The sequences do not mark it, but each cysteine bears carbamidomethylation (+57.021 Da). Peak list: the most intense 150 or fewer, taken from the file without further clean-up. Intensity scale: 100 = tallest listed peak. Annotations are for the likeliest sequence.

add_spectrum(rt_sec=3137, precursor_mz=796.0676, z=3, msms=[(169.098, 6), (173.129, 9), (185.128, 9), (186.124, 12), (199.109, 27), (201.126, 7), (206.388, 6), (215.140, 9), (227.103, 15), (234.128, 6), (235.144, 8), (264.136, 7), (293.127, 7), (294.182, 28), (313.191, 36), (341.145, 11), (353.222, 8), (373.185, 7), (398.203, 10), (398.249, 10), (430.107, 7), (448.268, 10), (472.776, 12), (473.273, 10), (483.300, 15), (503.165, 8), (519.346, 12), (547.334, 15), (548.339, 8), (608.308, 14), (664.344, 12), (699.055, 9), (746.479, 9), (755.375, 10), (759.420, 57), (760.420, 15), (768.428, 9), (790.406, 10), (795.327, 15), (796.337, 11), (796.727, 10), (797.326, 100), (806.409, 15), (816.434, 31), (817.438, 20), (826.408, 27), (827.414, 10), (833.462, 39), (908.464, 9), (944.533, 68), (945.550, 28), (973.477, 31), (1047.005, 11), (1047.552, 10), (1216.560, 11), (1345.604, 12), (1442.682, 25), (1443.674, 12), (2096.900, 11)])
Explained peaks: {"294.182": "y2", "608.308": "y5", "755.375": "y6", "826.408": "y7", "973.477": "y8", "1216.560": "y10", "1345.604": "y11", "1442.682": "y12", "448.268": "b3", "547.334": "b4", "759.420": "b6", "816.434": "b7", "944.533": "b8", "472.776": "b8²⁺", "1047.005": "b18²⁺", "790.406": "precursor-NH3³⁺", "186.124": "internal GK", "199.109": "internal PE-CO", "227.103": "internal PE", "341.145": "internal PEN", "398.203": "internal PDGK", "473.273": "b8²⁺ iso1", "548.339": "b4 iso1", "760.420": "b6 iso1", "817.438": "b7 iso1", "827.414": "y7 iso1", "1443.674": "y12 iso1"}
Shortlist:
1) RYKVPDGKPENEFAFNAEFK: very high
PTMs: none; Calculated mass: 2385.1753 Da; Explained intensity: 53%; Cleavages seen: 12 of 19; From protein: Inorganic pyrophosphatase (PPA1, Q15181); Protein positions: 192-211

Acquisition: Derived from Homo sapiens. enzyme=trypsin. The fragments were produced by HCD.